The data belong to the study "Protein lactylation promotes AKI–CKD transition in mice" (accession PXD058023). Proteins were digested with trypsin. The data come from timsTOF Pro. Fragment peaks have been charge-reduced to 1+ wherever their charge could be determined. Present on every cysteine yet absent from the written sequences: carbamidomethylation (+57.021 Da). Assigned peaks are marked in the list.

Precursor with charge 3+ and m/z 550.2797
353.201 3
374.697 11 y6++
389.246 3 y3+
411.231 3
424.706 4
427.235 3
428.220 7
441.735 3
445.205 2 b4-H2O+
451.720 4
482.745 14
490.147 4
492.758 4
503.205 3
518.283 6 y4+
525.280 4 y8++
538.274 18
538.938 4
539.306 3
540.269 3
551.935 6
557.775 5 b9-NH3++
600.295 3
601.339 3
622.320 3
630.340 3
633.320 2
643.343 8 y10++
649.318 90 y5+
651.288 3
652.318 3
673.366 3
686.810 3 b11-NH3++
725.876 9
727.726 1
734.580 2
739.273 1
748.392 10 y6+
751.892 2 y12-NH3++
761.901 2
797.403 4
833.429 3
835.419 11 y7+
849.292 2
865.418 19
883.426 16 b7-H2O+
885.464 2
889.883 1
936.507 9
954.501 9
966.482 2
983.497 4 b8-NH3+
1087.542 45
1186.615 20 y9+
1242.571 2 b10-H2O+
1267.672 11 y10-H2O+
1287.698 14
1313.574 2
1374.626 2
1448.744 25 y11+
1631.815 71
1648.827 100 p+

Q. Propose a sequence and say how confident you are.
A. EAYVHK[hydroxyisobutyryl]SVMEELK
Confidence in the match: 90%